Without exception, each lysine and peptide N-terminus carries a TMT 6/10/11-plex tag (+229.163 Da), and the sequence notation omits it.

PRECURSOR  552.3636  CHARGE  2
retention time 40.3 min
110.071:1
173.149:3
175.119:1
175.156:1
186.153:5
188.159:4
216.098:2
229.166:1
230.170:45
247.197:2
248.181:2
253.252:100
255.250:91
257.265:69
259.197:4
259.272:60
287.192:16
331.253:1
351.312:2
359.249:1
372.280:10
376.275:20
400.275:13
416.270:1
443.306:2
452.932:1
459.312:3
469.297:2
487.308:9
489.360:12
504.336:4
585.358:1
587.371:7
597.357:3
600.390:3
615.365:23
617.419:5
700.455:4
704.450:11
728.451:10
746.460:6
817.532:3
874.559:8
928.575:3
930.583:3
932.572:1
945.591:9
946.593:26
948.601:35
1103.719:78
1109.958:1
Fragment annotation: 376.275 y(1) +K, 489.360 y(2) +L, 617.419 y(4) +GA, 704.450 y(5) +S, 817.532 y(6) +L, 287.192 b(1) +G, 400.275 b(2) +L, 487.308 b(3) +S, 615.365 b(5) +GA, 728.451 b(6) +L, 359.249 y(1)-NH3, 600.390 y(4)-NH3, 469.297 b(3)-H2O, 597.357 b(5)-H2O, 259.197 a(1), 372.280 a(2), 459.312 a(3), 587.371 a(5), 700.455 a(6), 1103.719 parent, 216.098 int SGA, 230.170 whole tag
Rank 1: GLSGALK
Confidence: 98%
PTMs: only the fixed ones
Calculated monoisotopic mass: 1102.7116 Da
Error: +1.0 ppm
Explained intensity: 39%
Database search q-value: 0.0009
Observed mass: 1102.713 Da

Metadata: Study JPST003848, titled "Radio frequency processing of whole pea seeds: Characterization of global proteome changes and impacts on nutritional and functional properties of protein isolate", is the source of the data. The analysed material came from Lathyrus oleraceus subsp. oleraceus. The sample: material: seed protein isolate. Protease: trypsin. Which instrument? Q Exactive.